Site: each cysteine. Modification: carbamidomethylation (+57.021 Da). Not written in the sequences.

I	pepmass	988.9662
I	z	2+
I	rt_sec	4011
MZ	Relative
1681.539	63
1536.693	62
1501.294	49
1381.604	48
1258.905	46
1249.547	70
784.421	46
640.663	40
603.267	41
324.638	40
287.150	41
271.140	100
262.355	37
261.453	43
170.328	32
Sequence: AQAVAGVMGGAESEVQEDTK 0.60
Labelled peaks:
271.140: b_3+
1249.547: y_12+
1536.693: y_15+
603.267: y_5-NH3+

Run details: The study covers Escherichia coli and Bacillus subtilis subsp. subtilis 6051-HGW. Sample details: strain: ATCC 6051; material: cells; medium: Bacillus minimal medium with glucose; treatment: glucose-2-13C labeling; dose: 0% 13C2 glucose (natural abundance). Digested with trypsin. Instrument: Q Exactive Plus, HCD.